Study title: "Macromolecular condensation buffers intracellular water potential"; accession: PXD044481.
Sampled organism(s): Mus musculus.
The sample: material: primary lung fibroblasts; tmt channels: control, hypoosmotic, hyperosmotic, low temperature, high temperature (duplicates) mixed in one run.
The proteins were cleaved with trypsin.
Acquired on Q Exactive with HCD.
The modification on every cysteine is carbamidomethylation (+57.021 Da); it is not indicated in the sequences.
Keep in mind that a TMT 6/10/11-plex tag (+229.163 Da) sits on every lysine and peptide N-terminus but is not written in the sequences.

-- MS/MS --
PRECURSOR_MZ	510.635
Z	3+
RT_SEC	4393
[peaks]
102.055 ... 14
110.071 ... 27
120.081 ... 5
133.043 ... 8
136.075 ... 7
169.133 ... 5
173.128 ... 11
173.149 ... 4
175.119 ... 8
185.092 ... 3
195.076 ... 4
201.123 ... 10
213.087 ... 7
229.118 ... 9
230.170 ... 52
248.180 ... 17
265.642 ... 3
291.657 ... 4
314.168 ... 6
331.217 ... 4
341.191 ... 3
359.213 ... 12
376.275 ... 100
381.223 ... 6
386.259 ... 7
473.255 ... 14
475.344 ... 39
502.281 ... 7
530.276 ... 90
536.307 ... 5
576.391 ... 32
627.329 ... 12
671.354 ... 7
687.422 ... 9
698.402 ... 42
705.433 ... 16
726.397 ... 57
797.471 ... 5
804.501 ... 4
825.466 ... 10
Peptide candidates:
1. ENGPVVETVK, 99%
PTMs: only the fixed ones; Molecular formula: C62[13C]8H118N14[15N]2O21; Calculated monoisotopic mass: 1528.8867 Da; Matched intensity: 80%; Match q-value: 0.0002; From protein: Polyribonucleotide nucleotidyltransferase 1, mitochondrial (Pnpt1, Q8K1R3); Observed mass: 1528.883 Da; Residues the ladder does not order: none
Assigned peaks: imm E = 102.06; internal TV-CO = 173.13; internal TV = 201.12; internal VE = 229.12; cleaved tag = 230.17; a1 = 331.22; b1 = 359.21; y1 = 376.28; b2 = 473.26; y2 = 475.34; a3 = 502.28; b3 = 530.28; y3 = 576.39; b4 = 627.33; y4-H2O = 687.42; a5 = 698.40; y4 = 705.43; b5 = 726.40; a6 = 797.47; y5 = 804.50; b6 = 825.47